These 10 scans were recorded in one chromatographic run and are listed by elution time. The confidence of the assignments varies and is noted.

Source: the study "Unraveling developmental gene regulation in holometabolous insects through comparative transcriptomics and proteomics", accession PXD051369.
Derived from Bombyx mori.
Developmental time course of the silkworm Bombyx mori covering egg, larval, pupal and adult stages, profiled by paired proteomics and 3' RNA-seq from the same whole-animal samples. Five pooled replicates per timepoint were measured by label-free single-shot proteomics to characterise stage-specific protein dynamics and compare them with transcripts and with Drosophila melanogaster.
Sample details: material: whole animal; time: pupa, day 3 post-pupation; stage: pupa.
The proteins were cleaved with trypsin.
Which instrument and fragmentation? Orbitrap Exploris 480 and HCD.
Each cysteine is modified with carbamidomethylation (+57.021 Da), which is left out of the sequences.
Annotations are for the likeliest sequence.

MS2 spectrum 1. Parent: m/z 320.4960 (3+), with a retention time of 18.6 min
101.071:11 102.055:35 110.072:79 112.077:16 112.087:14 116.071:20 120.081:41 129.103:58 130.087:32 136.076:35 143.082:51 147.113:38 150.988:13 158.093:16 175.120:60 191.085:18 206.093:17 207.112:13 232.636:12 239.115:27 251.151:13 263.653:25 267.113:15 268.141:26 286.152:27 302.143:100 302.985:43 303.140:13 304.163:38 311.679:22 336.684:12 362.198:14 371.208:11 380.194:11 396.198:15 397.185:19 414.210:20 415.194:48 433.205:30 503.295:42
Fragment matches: {"y1 +R": 175.120, "y4 +TVQ": 503.295, "y6^2 +TH": 371.208, "y1-NH3": 158.093, "y2-NH3": 286.152, "y5-H2O^2": 311.679, "y6-H2O^2": 362.198, "a2": 191.085, "immonium Q": 101.071, "immonium H": 110.072, "immonium R-NH3": 112.087}
Peptide candidates:
1) SMTHTVQR, probability 65%
2) none of these, probability 35%

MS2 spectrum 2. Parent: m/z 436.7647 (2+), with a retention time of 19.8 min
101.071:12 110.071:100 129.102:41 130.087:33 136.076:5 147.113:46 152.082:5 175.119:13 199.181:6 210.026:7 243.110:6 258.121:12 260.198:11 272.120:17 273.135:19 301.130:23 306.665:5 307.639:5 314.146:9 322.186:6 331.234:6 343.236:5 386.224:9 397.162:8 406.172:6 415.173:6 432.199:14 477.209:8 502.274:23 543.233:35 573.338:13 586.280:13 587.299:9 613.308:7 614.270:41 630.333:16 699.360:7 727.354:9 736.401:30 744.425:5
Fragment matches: {"y1 +K": 147.113, "y3 +PV": 343.236, "y7": 744.425, "y1-H2O": 129.102, "y1-NH3": 130.087}
Peptide candidates:
1) KSTNVPVK, probability 55%
2) none of these, probability 45%
Probable second peptide in the scan: HYNQALK, charge 2, m/z 437.23; its peaks: y2 260.198, b2 301.130, y3 331.234, b3 415.173, b4 543.233, y5 573.338, b5 614.270, b6 727.354, y6 736.401

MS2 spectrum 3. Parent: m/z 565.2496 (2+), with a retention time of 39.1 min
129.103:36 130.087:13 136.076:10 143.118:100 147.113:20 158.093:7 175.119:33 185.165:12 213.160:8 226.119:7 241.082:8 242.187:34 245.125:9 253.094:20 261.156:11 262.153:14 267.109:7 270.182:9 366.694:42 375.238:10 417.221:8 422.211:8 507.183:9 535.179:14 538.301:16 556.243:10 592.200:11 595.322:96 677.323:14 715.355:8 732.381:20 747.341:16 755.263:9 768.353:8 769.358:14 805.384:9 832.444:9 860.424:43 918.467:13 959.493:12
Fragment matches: -
Peptide candidates: none found

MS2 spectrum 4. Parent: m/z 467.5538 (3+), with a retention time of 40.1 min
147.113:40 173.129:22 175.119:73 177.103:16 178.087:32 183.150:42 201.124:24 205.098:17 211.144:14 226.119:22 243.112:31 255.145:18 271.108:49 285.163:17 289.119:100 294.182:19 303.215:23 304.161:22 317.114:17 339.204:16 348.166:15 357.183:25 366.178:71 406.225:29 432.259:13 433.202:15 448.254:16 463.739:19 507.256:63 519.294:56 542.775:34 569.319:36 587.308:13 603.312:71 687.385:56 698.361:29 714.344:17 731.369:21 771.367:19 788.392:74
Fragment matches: -
Peptide candidates: unknown

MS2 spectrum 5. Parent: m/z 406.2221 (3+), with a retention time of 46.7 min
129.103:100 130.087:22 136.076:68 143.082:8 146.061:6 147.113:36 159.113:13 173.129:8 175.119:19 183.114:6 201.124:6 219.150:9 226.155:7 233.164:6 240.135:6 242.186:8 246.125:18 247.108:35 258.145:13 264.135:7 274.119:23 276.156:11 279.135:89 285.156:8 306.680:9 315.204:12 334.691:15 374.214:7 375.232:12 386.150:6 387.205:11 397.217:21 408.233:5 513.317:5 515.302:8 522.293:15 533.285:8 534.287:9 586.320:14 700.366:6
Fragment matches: -
Peptide candidates: not identified

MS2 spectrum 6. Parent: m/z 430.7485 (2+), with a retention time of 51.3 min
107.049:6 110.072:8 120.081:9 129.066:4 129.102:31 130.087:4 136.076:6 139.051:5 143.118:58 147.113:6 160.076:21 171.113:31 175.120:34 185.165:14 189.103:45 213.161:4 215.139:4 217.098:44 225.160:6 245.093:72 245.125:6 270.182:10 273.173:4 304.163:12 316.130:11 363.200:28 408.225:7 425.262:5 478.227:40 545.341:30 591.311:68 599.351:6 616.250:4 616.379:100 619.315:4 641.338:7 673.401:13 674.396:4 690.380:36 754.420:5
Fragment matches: {"y1 +R": 175.120, "y3 +TS": 363.200, "y4 +D": 478.227, "y5 +L": 591.311, "y6 +V": 690.380, "b2 +GL": 171.113, "b3 +V": 270.182, "y2-NH3": 245.125, "a2": 143.118}
Peptide candidates:
1) GLVLDTSR, probability 90%

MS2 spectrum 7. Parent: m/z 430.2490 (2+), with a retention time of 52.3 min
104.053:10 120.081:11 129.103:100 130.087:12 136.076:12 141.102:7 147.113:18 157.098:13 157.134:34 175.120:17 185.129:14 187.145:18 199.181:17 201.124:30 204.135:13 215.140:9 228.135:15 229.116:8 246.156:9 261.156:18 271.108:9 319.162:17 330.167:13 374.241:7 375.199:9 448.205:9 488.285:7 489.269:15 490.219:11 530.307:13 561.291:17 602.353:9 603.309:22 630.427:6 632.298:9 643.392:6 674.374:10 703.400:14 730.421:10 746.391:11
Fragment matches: {"y1 +K": 147.113, "y2 +N": 261.156, "y3 +I": 374.241, "y4 +D": 489.269, "y5 +L": 602.353, "y6 +T": 703.400, "b2 +GV": 157.098, "y1-NH3": 130.087, "a2": 129.103, "TLD internal": 330.167}
Peptide candidates:
1) GVTLDINK, probability 95%

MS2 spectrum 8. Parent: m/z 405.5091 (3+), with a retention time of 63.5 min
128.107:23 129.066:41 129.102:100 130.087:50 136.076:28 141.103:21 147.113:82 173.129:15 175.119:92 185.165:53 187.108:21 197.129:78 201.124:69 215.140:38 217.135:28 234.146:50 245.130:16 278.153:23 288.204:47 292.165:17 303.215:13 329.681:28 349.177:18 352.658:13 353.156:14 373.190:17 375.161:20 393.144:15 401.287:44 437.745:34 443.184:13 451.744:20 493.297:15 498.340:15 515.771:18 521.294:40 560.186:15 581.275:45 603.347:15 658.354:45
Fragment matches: -
Peptide candidates: not identified

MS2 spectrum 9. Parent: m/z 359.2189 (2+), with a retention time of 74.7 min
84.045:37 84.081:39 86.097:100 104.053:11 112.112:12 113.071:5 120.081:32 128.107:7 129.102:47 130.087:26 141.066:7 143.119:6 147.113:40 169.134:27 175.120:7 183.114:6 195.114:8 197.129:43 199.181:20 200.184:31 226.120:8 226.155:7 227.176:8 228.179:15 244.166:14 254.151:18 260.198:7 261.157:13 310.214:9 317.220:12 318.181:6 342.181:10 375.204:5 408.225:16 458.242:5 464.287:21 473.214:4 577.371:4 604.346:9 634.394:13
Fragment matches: {"y1 +K": 147.113, "y2 +I": 260.198, "y3 +G": 317.220, "b5": 458.242, "y1-H2O": 129.102, "y1-NH3": 130.087, "immonium K-NH3": 84.081, "immonium L/I": 86.097}
Peptide candidates:
1) GNTKGIK, probability 35%
2) KNSAGLK, probability 5%
3) none of these, probability 60%

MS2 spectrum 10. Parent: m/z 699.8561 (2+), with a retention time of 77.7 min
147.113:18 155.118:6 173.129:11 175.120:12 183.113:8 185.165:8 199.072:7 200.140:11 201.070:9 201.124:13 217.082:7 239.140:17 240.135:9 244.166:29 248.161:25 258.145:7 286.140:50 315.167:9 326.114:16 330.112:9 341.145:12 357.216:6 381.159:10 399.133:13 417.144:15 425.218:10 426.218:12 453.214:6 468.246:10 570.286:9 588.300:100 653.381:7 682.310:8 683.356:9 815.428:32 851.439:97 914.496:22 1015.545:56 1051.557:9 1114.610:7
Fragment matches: -
Peptide candidates: not identified
A peptide near this m/z would explain some peaks: GDLVTVNLPGGETK, charge 2, m/z 700.38; its peaks: y1 147.113, y2 248.161, b3 286.140, y6 588.300, y8 815.428, y9 914.496, y10 1015.545, y11 1114.610